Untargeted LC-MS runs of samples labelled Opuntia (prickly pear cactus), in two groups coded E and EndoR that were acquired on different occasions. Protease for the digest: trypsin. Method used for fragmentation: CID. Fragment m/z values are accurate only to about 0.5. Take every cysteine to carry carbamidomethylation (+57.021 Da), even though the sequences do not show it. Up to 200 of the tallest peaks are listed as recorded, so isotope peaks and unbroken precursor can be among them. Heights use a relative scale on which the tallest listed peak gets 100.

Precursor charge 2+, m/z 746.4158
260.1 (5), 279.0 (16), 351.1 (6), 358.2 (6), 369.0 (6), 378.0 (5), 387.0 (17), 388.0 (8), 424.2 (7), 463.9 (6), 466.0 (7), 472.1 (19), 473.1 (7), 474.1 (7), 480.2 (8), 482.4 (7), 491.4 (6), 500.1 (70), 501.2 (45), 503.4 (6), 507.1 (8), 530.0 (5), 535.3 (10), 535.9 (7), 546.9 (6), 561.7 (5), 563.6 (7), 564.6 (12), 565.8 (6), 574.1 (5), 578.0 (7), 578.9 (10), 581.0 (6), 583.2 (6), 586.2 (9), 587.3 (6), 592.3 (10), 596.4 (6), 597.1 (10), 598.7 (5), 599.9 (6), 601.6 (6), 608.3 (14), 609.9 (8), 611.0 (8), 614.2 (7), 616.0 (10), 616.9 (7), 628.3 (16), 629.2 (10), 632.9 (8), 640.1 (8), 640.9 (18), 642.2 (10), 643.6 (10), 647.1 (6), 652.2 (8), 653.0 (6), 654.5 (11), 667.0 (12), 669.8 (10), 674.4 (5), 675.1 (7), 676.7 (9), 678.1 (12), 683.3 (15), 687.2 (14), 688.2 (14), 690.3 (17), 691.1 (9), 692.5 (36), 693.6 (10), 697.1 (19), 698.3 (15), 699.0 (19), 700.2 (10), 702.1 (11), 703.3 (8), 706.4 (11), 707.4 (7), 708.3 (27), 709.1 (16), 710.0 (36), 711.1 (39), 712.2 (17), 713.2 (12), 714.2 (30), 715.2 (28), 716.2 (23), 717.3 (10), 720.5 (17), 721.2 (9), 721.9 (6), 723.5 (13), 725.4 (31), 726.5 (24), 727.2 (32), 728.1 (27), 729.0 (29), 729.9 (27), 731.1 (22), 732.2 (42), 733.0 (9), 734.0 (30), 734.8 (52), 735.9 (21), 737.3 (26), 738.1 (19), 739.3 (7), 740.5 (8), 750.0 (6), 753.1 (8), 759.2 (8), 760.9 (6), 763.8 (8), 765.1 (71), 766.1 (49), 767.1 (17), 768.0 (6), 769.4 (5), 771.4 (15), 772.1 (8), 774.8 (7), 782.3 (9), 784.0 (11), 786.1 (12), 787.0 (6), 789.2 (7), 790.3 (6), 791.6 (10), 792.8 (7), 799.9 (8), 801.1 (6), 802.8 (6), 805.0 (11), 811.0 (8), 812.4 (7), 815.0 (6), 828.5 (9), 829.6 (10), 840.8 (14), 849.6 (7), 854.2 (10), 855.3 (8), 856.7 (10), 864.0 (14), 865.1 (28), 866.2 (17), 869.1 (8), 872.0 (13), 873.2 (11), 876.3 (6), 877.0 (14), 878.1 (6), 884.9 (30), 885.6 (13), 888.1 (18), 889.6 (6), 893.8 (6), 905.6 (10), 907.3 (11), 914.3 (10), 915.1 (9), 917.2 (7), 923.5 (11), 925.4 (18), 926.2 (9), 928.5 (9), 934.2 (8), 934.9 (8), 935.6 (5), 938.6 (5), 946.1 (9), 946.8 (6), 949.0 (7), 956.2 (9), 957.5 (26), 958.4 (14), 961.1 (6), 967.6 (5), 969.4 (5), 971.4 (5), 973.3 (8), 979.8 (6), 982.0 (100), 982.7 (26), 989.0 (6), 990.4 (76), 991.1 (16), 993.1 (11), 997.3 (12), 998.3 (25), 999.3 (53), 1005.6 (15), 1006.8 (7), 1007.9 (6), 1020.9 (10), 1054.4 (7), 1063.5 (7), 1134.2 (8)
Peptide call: VLSTNLVGPFLGM(ox)K
Conf.: 85%
Could also be: none of these - 15%
PTMs: oxidation on M13 | Chemical formula: C68H114N16O19S | Theoretical neutral mass: 1490.8167 Da | Cleavages seen: 4 of 13 | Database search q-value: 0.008 | Neutral mass: 1490.817 Da | Order taken from the database: V1-L6, P9-L11, G12-K14
Marked peaks: 765.1 is y7, 727.2 is b7, 708.3 is y6, 737.3 is p-H2O^2+, 628.3 is b6, 351.1 is y3